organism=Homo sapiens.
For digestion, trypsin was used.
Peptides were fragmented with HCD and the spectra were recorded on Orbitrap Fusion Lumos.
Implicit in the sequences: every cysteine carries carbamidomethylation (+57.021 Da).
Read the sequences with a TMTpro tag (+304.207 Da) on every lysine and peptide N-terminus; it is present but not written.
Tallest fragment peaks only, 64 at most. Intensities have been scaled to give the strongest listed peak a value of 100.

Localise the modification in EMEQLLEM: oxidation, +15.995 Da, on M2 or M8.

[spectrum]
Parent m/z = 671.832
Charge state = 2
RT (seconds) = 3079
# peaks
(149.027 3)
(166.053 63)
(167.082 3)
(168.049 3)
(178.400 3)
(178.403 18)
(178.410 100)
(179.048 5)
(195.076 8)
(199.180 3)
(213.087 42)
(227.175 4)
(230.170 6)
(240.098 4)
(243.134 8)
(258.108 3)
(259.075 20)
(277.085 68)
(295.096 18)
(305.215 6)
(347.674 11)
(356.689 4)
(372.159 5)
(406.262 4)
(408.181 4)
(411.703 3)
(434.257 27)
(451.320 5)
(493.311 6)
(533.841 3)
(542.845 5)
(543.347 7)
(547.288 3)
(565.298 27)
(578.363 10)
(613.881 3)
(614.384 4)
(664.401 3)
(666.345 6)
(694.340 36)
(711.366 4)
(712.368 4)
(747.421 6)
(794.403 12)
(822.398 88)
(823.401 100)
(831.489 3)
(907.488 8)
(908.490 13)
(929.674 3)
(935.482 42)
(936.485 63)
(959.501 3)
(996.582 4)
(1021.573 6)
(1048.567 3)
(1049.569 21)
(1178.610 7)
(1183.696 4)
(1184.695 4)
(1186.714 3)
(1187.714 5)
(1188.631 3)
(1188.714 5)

Ion(s) y1 at 166.053, b4 at 822.398 and b5 at 935.482: match for M8, no match for M2. M8 is the modified position, so the peptide reads EMEQLLEM[Oxidation].

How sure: confident
Ion assignments: {"y1": 166.053, "y2": 295.096, "y3": 408.181, "b1": 434.257, "b2": 565.298, "b3": 694.340, "b4": 822.398, "b5": 935.482, "b6": 1048.567, "y2-H2O": 277.085, "b2-H2O": 547.288, "a1": 406.262, "a3": 666.345, "a4": 794.403, "a5": 907.488, "intact tag": 305.215}